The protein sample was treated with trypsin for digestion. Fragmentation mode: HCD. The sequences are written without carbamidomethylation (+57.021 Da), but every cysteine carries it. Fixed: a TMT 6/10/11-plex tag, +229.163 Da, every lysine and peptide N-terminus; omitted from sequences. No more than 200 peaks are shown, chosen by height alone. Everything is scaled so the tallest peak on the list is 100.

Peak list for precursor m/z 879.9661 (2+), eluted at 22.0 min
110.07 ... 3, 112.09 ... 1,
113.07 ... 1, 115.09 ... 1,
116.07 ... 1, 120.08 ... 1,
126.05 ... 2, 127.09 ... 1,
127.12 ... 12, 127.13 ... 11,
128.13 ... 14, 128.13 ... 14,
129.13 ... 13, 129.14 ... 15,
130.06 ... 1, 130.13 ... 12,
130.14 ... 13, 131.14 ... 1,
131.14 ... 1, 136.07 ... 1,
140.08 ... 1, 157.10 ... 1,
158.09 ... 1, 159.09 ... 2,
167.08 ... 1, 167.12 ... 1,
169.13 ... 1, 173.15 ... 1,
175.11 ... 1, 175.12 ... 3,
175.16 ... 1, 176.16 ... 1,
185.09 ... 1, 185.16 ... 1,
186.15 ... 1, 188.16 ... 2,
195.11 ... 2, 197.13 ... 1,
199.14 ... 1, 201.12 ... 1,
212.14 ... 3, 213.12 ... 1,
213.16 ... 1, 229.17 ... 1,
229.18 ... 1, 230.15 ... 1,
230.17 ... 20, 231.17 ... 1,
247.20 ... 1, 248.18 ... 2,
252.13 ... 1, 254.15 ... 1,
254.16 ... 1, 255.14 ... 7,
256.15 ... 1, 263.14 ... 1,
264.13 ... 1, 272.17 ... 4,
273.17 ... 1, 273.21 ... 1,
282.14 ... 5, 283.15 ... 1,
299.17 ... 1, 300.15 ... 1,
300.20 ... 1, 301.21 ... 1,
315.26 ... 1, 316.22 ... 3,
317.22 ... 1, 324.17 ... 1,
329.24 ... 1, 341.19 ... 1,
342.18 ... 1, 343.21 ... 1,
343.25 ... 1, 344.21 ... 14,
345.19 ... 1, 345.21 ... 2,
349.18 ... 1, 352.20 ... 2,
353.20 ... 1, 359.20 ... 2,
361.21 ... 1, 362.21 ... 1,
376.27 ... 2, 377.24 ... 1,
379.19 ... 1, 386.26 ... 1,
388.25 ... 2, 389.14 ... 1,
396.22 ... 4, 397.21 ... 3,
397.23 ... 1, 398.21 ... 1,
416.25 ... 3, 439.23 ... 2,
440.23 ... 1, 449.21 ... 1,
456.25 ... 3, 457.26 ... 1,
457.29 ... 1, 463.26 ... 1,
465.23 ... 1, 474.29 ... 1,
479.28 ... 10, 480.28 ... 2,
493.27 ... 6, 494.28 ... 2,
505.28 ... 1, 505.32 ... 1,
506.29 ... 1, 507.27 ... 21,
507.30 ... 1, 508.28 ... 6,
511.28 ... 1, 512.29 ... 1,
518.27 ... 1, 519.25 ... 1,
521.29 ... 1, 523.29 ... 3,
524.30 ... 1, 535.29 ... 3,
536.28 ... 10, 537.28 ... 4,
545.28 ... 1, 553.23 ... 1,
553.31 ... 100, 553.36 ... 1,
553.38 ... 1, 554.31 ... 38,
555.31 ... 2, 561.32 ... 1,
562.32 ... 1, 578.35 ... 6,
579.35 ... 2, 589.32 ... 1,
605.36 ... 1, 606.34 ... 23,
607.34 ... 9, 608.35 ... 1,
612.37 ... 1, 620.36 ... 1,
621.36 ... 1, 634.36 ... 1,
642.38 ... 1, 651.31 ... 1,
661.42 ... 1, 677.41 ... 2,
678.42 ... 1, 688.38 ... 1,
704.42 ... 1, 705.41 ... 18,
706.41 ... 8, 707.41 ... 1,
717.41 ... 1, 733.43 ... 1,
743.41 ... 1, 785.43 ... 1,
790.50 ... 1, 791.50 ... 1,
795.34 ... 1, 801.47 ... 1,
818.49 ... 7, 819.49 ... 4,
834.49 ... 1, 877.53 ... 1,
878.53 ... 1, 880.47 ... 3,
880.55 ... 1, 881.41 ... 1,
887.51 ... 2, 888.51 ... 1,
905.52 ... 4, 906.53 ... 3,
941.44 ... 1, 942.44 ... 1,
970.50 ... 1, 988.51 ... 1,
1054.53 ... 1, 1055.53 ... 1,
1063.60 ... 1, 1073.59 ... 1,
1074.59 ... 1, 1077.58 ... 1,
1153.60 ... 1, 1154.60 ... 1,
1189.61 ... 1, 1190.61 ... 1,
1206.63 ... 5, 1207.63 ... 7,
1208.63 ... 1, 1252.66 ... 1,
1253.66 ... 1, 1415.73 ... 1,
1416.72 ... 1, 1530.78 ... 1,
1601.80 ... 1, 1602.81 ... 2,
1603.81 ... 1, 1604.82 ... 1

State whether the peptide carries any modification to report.
No modification to report.

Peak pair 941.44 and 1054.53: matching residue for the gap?
The difference is 113.09, which corresponds to leucine or isoleucine (L/I), residue mass 113.08.

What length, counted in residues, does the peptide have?
A total of 13 residues.

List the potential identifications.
{"NYVVLSWDPPSPR": 0.99}

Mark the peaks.
553.31: y5
554.31: y5 13C
606.34: b3
507.27: b2
230.17: whole tag
705.41: b4
129.14: reporter
128.13: reporter
344.21: b1
128.13: reporter
130.14: reporter
129.13: reporter
127.12: reporter
130.13: reporter
127.13: reporter
536.28: y5-NH3
479.28: a2
607.34: b3 13C
706.41: b4 13C
818.49: b5
255.14: y2-NH3
508.28: b2 13C
578.35: a3
282.14: int(PPS)
1206.63: b8
819.49: b5 13C
905.52: b6
272.17: y2
537.28: y5-NH3 13C
316.22: a1
906.53: b6 13C
456.25: y4
175.12: y1
535.29: y5-H2O
439.23: y4-NH3
345.21: b1 13C
677.41: a4
480.28: a2 13C
887.51: b6-H2O
579.35: a3 13C
359.20: y3
555.31: y5 13C2
159.09: imm(W)
195.11: int(PP)
888.51: b6-H2O 13C
185.09: int(PS)
589.32: b3-NH3
342.18: y3-NH3
136.07: imm(Y)
112.09: imm(R-NH3)
678.42: a4 13C
688.38: b4-NH3
231.17: whole tag 13C
1190.61: b8-NH3 13C
256.15: y2-NH3 13C
790.50: a5
167.12: int(PP-CO)
341.19: y3-H2O
1153.60: y10
457.26: y4 13C
1189.61: b8-NH3
264.13: int(PPS-H2O)
379.19: int(PPSP)
519.25: y9-NH3++
263.14: int(YV)
651.31: y6-NH3
157.10: int(PS-CO)
158.09: y1-NH3
283.15: int(PPS) 13C
167.08: int(PS-H2O)
1416.72: y12 13C
389.14: int(SWD)
131.14: reporter
791.50: a5 13C
440.23: y4-NH3 13C
1055.53: y9 13C
362.21: int(YVV)
1073.59: b7-H2O
213.16: int(VL)
1154.60: y10 13C
1054.53: y9
185.16: int(VL-CO)
254.16: y2-H2O
131.14: reporter
317.22: a1 13C
1253.66: y11 13C
878.53: a6 13C
199.14: int(VV)
941.44: y8
1252.66: y11
273.17: y2 13C
877.53: a6
707.41: b4 13C2
801.47: b5-NH3
201.12: int(LS)
608.35: b3 13C2
1415.73: y12
942.44: y8 13C

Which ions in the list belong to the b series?
b1, b2, b3, b4, b5, b6 and b8.